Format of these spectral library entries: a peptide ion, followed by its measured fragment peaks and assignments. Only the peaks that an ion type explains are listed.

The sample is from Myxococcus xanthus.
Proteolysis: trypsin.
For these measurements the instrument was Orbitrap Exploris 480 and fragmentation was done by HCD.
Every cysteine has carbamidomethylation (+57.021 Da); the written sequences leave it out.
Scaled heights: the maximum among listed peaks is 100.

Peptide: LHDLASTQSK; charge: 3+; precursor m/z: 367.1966
251.1503;54% (b2)
253.0930;25% (internal HD)
266.6390;11% (y5-H2O++)
299.1349;5% (internal STQ-H2O)
317.1467;4% (internal STQ)
344.1926;22% (y3-H2O)
345.1767;36% (y3-NH3)
348.1654;13% (b3-H2O)
361.1919;14% (precursor-H2O+++)
362.2037;22% (y3)
404.1802;5% (internal STQS)
437.2146;17% (internal HDLA)
445.2387;7% (y4-H2O)
451.2684;18% (a4)
463.2514;39% (y4)
479.2617;80% (b4)
484.7483;15% (y9-H2O++)
532.2769;15% (y5-H2O)
550.2859;100% (y5)
603.3138;7% (y6-H2O)
621.3221;5% (y6)
Probability correct: 0.99

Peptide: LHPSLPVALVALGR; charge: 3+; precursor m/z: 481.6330
251.1496;33% (b2)
323.1880;31% (b6++)
345.2231;31% (y3)
399.2368;6% (y4-NH3)
408.2436;15% (b8++)
416.2614;100% (y4)
515.3282;82% (y5)
530.3118;28% (b5-H2O)
548.3197;50% (b5)
628.4135;31% (y6)
645.3722;8% (b6)
699.4506;51% (y7)
744.4432;23% (b7)
815.4753;69% (b8)
895.5682;9% (y9)
928.5579;18% (b9)
Probability correct: 0.99

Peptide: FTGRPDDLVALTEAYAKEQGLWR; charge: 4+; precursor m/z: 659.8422
286.1761;10% (internal ALT)
302.1349;14% (internal TEA)
395.1797;10% (b7++)
451.7230;28% (b8++)
458.7594;19% (y7++)
501.2615;14% (b9++)
501.7588;17% (b9++ isotope)
536.7728;18% (b10++)
575.8083;29% (y9++)
611.3253;41% (y10++)
675.8400;36% (y11++)
726.3657;100% (y12++)
782.9134;36% (y13++)
788.4119;31% (y6)
789.3568;51% (b7)
809.4171;14% (y14-H2O++)
818.4298;80% (y14++)
830.4383;18% (y22+++)
902.4375;91% (b8)
916.5094;34% (y7)
973.5035;14% (y17-NH3++)
987.5414;27% (y8)
1001.5108;22% (b9)
1072.5430;55% (b10)
1150.6102;24% (y9)
1221.6289;17% (y10)
Probability correct: 0.99

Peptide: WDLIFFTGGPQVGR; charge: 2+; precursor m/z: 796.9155
261.1610;3% (internal IF)
302.1136;62% (b2)
342.2017;6% (internal DLI)
408.2254;4% (internal IFF)
415.1975;58% (b3)
500.2870;8% (a4)
528.2801;5% (b4)
556.3199;5% (y5)
613.3421;8% (y6)
670.3633;36% (y7)
675.3513;4% (b5)
771.4107;41% (y8)
900.4724;4% (y9-H2O)
918.4784;58% (y9)
1048.5283;3% (y10-NH3)
1065.5479;100% (y10)
1178.6260;25% (y11)
1291.7137;8% (y12)
Probability correct: 0.99

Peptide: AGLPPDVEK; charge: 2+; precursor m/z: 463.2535
312.1561;2% (internal PDV)
342.6817;60% (y6++)
375.2247;4% (y3)
409.2097;5% (internal PPDV)
441.1972;2% (internal PDVE)
490.2521;3% (y4)
538.2488;9% (internal PPDVE)
587.3033;26% (y5)
666.3466;9% (y6-H2O)
684.3561;100% (y6)
854.4616;2% (y8)
Probability correct: 0.99